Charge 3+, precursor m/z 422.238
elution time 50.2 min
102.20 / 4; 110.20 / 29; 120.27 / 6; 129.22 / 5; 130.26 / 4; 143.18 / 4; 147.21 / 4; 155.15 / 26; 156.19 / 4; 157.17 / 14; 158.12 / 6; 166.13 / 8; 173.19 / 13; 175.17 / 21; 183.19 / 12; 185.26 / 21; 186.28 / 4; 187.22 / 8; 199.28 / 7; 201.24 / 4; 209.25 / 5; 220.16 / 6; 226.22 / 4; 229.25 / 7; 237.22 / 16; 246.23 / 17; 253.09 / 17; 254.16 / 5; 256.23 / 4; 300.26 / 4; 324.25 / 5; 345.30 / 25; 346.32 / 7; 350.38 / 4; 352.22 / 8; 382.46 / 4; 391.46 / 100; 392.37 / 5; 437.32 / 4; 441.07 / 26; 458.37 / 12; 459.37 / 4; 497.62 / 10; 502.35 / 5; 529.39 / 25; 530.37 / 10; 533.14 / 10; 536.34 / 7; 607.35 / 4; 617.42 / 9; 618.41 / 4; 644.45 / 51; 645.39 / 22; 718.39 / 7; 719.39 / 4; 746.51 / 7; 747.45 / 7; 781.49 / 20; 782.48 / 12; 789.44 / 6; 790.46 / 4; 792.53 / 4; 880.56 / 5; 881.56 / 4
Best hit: EAALVHDALVAR (firm)
Theoretical neutral mass: 1263.6935 Da
Matched intensity: 64%
Order not fixed by the main ion series: E1-A2
Identified fragments: 391.46 = y7^2 | 644.45 = y6 | 110.20 = immonium H | 441.07 = y8^2 | 529.39 = y5 | 345.30 = y3 | 645.39 = y6 isotope | 175.17 = y1 | 781.49 = y7 | 246.23 = y2 | 157.17 = y1-H2O | 173.19 = a2 or y3^2 | 458.37 = y4 | 782.48 = y7 isotope | 183.19 = b2-H2O | 530.37 = y5 isotope | 533.14 = y10^2 | 497.62 = y9^2 | 718.39 = b7-H2O | 789.44 = b8-H2O | 880.56 = y8 | 201.24 = b2 | 102.20 = a1 | 719.39 = b7-H2O isotope | 459.37 = y4 isotope | 790.46 = b8-H2O isotope

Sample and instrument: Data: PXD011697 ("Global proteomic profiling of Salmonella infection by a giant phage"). The sample: organism: Salmonella enterica serovar Typhimurium; material: cells; medium: M9CA medium with glucose. The peptides result from digestion with trypsin. Instrument used: Orbitrap Fusion Lumos. Fragment m/z values are accurate only to about 0.5.